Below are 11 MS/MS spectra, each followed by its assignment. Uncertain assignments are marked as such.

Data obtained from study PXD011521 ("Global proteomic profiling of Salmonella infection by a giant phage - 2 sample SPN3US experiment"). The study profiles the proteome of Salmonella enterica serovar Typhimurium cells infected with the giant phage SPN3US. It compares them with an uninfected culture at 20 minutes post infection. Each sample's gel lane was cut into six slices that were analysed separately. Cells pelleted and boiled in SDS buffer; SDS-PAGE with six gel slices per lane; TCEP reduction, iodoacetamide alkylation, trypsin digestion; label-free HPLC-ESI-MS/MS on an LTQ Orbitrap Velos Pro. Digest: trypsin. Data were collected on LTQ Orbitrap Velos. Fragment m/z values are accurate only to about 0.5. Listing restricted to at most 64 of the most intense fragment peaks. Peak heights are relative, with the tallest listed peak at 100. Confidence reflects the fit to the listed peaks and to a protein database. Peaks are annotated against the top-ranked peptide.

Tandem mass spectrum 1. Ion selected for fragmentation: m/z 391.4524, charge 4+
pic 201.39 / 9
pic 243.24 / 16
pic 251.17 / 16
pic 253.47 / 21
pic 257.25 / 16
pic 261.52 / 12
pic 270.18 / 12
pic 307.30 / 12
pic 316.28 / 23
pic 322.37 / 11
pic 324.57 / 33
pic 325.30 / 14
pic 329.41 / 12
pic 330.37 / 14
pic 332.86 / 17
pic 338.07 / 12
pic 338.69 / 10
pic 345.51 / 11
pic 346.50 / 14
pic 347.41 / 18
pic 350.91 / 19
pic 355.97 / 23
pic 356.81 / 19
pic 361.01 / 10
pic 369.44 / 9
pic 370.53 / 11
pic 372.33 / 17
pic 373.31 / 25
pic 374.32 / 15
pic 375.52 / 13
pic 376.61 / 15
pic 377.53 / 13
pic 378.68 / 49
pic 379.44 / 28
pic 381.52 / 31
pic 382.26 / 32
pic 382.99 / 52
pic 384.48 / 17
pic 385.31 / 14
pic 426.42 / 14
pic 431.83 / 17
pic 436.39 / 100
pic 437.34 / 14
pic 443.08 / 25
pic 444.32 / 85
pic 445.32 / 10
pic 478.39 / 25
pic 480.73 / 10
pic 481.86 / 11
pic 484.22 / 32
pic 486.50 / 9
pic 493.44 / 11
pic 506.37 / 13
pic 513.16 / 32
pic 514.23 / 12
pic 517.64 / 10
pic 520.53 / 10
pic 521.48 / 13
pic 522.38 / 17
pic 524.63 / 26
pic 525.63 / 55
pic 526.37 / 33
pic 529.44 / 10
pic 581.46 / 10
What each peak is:
y_7²⁺: 444.32
y_8²⁺: 525.63
y_11³⁺: 484.22
b_4: 513.16
y_4: 506.37
b_2: 270.18
b_4 13C: 514.23
b_8²⁺: 529.44
Possible sequences: {"LRDQYDLH[Oxidation]PVYK": "20%", "LRDQYDLHP[Oxidation]VYK": "20%", "none of these": "60%"}

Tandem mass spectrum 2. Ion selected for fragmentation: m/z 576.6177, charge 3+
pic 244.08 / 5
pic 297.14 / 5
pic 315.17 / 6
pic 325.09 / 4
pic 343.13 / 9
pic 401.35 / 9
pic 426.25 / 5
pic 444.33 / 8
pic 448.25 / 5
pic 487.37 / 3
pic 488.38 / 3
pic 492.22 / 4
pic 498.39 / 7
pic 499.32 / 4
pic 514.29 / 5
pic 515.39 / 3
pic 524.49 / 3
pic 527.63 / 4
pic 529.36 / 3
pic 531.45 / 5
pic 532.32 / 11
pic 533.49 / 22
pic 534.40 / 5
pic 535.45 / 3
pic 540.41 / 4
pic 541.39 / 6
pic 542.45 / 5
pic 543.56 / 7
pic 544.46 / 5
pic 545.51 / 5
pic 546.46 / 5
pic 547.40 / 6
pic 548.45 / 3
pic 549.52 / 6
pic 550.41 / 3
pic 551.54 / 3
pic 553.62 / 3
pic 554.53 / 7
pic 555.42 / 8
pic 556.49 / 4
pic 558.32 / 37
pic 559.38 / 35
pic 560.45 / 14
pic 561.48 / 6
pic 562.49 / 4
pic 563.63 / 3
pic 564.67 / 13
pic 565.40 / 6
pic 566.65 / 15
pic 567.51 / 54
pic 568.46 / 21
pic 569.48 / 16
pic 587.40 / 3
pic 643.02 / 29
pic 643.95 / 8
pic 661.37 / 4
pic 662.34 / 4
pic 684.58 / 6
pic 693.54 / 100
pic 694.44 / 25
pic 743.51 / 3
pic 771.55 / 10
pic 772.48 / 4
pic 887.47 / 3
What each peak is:
y_12²⁺: 693.54
y_11²⁺: 643.02
y_14²⁺: 771.55
b_4: 343.13
b_5: 444.33
b_3: 244.08
Possible sequences: {"[Acetyl]-SGGVTFAARPQDHSQK": "85%", "none of these": "15%"}
Calculated mass: 1726.8387 Da; Share of listed intensity explained: 25%

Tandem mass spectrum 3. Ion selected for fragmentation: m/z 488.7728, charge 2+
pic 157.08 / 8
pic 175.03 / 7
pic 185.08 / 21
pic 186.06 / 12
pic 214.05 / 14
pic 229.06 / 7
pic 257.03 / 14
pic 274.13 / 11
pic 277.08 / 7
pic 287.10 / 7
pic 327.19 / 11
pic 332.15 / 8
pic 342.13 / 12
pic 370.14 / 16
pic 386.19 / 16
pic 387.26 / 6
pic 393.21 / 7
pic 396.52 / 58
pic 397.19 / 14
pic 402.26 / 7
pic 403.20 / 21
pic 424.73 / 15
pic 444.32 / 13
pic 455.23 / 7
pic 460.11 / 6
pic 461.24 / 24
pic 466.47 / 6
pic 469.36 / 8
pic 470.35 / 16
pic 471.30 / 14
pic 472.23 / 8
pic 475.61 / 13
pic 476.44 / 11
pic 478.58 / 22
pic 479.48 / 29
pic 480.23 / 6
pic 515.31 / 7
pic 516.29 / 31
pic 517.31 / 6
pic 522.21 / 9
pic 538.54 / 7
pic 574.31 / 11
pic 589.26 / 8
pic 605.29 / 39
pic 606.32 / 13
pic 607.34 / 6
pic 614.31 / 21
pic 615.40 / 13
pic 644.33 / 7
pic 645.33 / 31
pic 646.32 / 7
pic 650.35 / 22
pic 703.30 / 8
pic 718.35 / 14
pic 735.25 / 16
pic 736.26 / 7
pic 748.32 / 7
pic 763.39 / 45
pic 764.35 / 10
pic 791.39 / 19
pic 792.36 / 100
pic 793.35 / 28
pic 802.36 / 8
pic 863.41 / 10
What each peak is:
y_6: 792.36
y_6²⁺: 396.52
y_4: 516.29
y_5: 645.33
y_6 13C: 793.35
b_4: 461.24
b_2: 185.08
y_3: 403.20
y_3-NH3: 386.19
b_5: 574.31
y_2: 274.13
y_7: 863.41
a_2 or y_1-H2O: 157.08
b_7: 802.36
b_6: 703.30
b_3: 332.15
y_1: 175.03
y_5 13C: 646.32
y_4 13C: 517.31
y_3-NH3 13C: 387.26
Possible sequences: {"LAFELQ[Deamidated]VR": "99%"}
Calculated mass: 975.5389 Da; Share of listed intensity explained: 42%

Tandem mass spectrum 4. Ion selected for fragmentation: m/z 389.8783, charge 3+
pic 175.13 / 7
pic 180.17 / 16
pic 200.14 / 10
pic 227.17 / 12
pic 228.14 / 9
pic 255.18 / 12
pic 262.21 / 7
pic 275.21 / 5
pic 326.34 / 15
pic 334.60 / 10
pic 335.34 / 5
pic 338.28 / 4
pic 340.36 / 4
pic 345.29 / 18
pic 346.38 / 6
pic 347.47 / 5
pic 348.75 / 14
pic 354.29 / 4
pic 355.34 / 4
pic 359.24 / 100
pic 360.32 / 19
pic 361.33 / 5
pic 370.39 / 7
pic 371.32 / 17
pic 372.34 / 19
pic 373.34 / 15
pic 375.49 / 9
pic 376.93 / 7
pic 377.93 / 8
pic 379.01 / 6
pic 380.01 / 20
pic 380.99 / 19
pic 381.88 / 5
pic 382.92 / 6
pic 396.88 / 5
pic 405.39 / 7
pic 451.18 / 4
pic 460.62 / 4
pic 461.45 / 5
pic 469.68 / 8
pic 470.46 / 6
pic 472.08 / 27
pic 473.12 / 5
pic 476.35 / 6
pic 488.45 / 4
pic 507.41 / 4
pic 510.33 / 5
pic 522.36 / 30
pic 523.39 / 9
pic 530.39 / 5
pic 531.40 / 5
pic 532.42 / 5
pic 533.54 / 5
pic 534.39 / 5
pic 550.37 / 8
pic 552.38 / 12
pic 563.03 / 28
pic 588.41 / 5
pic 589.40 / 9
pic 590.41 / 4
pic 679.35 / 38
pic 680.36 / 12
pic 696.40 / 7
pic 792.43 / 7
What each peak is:
y_3: 359.24
y_8²⁺ or y_4: 472.08
y_3 13C: 360.32
y_3²⁺: 180.17
b_6²⁺: 348.75
y_1: 175.13
b_6: 696.40
b_7²⁺: 405.39
y_2: 262.21
b_4: 476.35
y_9²⁺: 507.41
Possible sequences: {"[Delta:H(2)C(2)]-QALHGYLPSR": "70%", "none of these": "30%"}

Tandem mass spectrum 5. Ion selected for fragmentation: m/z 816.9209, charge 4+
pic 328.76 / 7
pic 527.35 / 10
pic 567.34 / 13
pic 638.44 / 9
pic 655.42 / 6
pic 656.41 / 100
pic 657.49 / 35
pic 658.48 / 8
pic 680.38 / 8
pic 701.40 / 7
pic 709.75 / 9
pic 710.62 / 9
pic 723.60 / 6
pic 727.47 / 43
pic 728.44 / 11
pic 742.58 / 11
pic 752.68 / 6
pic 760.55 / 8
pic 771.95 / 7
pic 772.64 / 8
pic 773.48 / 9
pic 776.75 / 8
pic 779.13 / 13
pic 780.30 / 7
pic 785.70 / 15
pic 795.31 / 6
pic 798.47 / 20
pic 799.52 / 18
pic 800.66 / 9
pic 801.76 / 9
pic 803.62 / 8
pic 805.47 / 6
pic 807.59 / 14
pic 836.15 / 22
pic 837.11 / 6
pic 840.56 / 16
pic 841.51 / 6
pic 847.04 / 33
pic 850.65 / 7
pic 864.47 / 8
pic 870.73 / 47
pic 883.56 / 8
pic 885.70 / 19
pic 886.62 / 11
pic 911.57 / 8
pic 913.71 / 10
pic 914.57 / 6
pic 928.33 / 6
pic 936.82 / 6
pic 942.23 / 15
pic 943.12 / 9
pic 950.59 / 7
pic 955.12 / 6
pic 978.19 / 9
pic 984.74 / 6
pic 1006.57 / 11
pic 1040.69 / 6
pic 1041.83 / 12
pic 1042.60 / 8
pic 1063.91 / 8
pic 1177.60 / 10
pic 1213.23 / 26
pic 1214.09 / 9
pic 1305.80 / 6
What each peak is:
y_6: 656.41
y_26³⁺ or b_27³⁺: 870.73
y_7: 727.47
y_6 13C: 657.49
b_25²⁺: 1213.23
y_8: 840.56
b_6-NH3: 567.34
y_7 13C: 728.44
b_24²⁺: 1177.60
b_5: 527.35
y_28³⁺: 913.71
y_6-H2O or b_7-NH3: 638.44
y_9: 911.57
b_22²⁺: 1063.91
b_7: 655.42
y_10: 1040.69
b_8: 752.68
y_8 13C: 841.51
b_20²⁺: 984.74
Possible sequences: {"VVNTLGAPIDGKGPVDN[Deamidated]DGFSAVEAIAPGVIDR": "70%", "none of these": "30%"}

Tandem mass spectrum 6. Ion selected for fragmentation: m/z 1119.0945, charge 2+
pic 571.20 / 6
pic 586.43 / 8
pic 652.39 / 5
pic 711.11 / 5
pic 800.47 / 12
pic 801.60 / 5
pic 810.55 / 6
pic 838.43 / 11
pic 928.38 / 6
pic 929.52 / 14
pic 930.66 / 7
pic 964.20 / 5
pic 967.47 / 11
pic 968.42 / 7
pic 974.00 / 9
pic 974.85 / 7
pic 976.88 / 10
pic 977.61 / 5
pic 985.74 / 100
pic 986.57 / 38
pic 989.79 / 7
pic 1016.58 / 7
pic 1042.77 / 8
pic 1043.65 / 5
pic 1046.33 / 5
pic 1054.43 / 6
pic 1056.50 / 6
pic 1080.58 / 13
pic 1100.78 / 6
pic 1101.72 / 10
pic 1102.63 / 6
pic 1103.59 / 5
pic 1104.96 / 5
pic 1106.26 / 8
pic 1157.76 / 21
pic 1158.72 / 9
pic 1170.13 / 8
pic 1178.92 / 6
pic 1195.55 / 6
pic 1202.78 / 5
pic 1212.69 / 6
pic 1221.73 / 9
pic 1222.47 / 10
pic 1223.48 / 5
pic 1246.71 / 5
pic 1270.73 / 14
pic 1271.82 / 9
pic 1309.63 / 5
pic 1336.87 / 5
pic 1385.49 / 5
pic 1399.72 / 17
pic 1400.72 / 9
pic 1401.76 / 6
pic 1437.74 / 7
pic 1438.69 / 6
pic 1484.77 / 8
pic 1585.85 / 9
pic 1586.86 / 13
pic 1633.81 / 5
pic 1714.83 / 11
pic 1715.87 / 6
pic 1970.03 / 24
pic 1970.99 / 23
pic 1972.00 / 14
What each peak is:
y_19²⁺: 985.74
y_19: 1970.03
y_19 13C: 1970.99
y_11: 1157.76
y_13: 1399.72
y_12: 1270.73
y_9: 929.52
b_10: 1080.58
y_8: 800.47
b_9: 967.47
b_8: 838.43
y_16: 1714.83
y_15: 1585.85
y_11 13C: 1158.72
y_13 13C: 1400.72
y_12 13C: 1271.82
y_10: 1042.77
y_6: 586.43
y_9 13C: 930.66
b_13: 1437.74
b_9 13C: 968.42
b_11: 1195.55
b_13 13C: 1438.69
a_8: 810.55
y_16 13C: 1715.87
b_6: 652.39
y_8 13C: 801.60
y_10 13C: 1043.65
b_15-H2O: 1633.81
Possible sequences: {"[Delta:H(2)C(2)]-IQPSAEGEELDLETLAAALLK": "85%", "none of these": "15%"}
Calculated mass: 2236.1838 Da; Share of listed intensity explained: 59%

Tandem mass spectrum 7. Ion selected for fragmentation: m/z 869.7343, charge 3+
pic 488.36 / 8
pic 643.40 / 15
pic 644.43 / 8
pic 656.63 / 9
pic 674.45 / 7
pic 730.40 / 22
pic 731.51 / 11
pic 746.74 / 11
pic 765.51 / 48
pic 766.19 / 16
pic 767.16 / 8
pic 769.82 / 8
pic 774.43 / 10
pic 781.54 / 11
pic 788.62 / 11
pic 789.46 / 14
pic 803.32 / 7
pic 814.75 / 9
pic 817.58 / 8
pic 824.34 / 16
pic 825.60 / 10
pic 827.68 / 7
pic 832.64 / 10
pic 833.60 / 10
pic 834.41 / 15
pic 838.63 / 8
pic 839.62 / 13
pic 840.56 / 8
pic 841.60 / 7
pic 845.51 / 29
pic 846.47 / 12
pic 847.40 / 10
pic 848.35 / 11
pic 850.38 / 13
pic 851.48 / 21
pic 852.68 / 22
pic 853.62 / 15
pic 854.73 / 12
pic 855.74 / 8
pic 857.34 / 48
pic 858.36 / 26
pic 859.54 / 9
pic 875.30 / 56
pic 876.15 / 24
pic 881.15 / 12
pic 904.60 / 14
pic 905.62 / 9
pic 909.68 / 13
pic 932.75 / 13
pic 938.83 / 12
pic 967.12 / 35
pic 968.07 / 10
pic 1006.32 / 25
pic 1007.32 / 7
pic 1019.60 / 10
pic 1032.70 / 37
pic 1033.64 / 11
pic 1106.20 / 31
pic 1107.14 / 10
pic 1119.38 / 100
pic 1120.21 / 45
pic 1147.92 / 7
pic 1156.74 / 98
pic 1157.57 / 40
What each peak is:
y_20²⁺: 1156.74
y_18²⁺: 1032.70
y_17²⁺: 967.12
y_19²⁺: 1106.20
b_6: 789.46
y_16²⁺: 909.68
y_14²⁺: 788.62
b_5: 674.45
Possible sequences: {"FFTFMDIEEINALEEEDKNSGK via the M+1 peak": "85%", "none of these": "15%"}
Calculated mass: 2605.1894 Da; Share of listed intensity explained: 21%

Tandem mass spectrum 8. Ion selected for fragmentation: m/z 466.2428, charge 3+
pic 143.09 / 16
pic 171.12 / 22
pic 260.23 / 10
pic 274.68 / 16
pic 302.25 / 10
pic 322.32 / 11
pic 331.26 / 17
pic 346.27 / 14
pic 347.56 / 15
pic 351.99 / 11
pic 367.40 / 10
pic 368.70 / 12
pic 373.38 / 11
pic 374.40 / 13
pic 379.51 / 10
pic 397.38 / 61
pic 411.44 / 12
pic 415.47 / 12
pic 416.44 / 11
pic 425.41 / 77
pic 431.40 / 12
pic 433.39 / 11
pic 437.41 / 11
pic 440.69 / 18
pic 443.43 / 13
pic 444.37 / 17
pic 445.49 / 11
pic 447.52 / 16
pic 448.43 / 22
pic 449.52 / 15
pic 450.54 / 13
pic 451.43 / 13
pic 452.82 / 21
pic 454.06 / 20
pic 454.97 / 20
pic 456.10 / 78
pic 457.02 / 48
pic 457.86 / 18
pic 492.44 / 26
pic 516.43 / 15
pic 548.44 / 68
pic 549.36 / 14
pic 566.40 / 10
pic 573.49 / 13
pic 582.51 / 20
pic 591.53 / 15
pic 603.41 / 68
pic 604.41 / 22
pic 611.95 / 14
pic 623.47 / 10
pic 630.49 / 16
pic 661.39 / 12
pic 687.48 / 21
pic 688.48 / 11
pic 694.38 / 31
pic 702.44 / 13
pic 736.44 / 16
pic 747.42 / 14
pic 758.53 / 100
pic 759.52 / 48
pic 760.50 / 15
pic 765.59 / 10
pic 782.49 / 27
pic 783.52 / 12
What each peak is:
b_7²⁺: 425.41
y_5: 548.44
y_6²⁺: 331.26
b_6: 736.44
y_10²⁺: 591.53
y_5 13C: 549.36
y_3: 346.27
b_11²⁺: 611.95
b_6²⁺: 368.70
y_6: 661.39
b_5: 623.47
Possible sequences: {"SKYPFLLSN[Deamidated]GNR": "90%"}
Calculated mass: 1395.7147 Da; Share of listed intensity explained: 19%

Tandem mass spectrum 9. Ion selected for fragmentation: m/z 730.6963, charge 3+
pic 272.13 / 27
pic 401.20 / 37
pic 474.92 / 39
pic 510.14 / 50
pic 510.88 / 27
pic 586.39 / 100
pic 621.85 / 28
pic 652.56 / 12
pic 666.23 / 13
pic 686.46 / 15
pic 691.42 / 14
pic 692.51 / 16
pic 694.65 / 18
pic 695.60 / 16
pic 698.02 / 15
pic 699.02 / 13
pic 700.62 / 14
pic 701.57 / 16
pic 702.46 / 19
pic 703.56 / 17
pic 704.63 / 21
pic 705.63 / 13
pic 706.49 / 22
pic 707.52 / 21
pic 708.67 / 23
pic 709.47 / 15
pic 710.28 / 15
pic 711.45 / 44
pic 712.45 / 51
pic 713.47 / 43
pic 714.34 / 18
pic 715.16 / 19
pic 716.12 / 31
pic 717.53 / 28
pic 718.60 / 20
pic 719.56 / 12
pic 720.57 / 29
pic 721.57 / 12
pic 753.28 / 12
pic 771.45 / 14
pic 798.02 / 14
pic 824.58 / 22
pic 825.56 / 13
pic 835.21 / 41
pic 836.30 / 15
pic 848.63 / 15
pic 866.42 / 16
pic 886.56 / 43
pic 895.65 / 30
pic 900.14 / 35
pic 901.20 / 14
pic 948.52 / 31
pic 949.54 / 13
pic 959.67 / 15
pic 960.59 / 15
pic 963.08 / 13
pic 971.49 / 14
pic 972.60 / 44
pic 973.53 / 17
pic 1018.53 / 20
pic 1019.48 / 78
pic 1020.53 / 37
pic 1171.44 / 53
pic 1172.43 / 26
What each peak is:
y_10²⁺: 586.39
b_10: 1019.48
y_10: 1171.44
b_10²⁺: 510.14
b_17-H2O²⁺: 886.56
b_9²⁺: 474.92
b_10 13C: 1020.53
y_3: 401.20
b_9: 948.52
b_17²⁺: 895.65
y_11²⁺: 621.85
y_2: 272.13
y_10 13C: 1172.43
b_7-H2O or y_6: 702.46
y_14²⁺: 771.45
b_9 13C: 949.54
Possible sequences: {"[Delta:H(2)C(2)]-VDLPVVADIAPEQDDSVEPR": "30%", "none of these": "70%"}

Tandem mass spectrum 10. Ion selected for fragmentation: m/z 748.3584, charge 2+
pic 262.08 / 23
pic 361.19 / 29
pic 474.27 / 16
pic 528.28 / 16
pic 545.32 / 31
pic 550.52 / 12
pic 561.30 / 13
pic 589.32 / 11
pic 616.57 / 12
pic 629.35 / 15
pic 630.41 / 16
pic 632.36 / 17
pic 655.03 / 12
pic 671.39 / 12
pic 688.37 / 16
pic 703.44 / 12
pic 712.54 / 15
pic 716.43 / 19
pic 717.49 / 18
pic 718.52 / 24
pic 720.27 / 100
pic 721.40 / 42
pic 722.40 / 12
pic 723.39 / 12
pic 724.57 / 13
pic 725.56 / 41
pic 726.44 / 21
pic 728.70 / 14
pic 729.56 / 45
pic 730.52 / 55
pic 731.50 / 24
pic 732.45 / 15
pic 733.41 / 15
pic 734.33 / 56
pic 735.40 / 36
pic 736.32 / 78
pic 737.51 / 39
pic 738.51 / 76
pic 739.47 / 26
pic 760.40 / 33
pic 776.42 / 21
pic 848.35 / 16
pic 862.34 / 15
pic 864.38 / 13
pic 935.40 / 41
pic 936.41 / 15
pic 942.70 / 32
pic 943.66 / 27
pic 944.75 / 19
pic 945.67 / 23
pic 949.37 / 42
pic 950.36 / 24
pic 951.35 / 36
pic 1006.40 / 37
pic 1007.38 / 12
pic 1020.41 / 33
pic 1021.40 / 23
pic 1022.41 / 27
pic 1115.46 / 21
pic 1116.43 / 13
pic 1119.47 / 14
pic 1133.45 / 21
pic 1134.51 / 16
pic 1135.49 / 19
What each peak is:
y_6: 736.32
y_6 13C: 737.51
y_8: 951.35
b_7: 760.40
b_5: 545.32
b_3: 361.19
y_9: 1022.41
b_2: 262.08
y_10: 1135.49
b_6: 632.36
b_5-NH3: 528.28
b_4: 474.27
y_7: 864.38
Possible sequences: {"FNVLASQP[Oxidation]ADFDR": "65%", "none of these": "35%"}

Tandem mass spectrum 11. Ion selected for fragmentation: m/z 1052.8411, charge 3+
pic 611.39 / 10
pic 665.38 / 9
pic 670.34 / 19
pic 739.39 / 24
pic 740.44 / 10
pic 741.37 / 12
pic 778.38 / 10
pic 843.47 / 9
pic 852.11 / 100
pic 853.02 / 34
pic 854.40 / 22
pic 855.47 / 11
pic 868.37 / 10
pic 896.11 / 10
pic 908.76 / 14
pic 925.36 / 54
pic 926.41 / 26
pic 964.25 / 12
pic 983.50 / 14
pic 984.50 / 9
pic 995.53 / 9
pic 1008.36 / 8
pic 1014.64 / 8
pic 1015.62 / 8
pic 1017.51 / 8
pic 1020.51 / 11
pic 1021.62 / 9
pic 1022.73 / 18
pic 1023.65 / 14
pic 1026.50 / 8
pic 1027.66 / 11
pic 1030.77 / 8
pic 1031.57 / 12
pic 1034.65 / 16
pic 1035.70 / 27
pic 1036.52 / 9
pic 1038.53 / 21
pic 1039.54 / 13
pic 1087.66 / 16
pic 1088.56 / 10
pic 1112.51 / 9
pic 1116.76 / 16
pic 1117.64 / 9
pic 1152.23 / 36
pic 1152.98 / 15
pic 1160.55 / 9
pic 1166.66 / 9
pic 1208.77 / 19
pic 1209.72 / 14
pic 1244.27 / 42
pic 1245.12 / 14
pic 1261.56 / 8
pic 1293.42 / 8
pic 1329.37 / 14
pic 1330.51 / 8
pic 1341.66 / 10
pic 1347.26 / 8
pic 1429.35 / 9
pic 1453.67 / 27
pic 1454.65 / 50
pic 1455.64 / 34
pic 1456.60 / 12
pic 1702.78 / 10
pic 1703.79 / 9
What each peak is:
y_15²⁺: 852.11
y_9: 925.36
b_14: 1454.65
y_22²⁺: 1244.27
y_20²⁺: 1152.23
b_14 13C: 1455.64
y_9 13C: 926.41
y_7: 739.39
b_9: 854.40
y_10: 1038.53
y_21²⁺: 1208.77
b_7: 670.34
b_20²⁺: 1116.76
y_19²⁺: 1087.66
y_16²⁺: 908.76
b_10: 983.50
y_24²⁺: 1329.37
y_10 13C: 1039.54
b_8: 741.37
y_10-H2O: 1020.51
b_9 13C: 855.47
y_8: 868.37
y_7 13C: 740.44
b_13: 1341.66
y_5: 611.39
y_15: 1702.78
b_10 13C: 984.50
b_11: 1112.51
y_15 13C: 1703.79
y_12²⁺ or y_6-NH3: 665.38
y_11: 1166.66
b_25²⁺: 1347.26
Possible sequences: {"AEADLAVALEENN[Deamidated]IPFEYQLGEGAFYGPK": "60%", "AEADLAVALEEN[Deamidated]NIPFEYQLGEGAFYGPK": "35%"}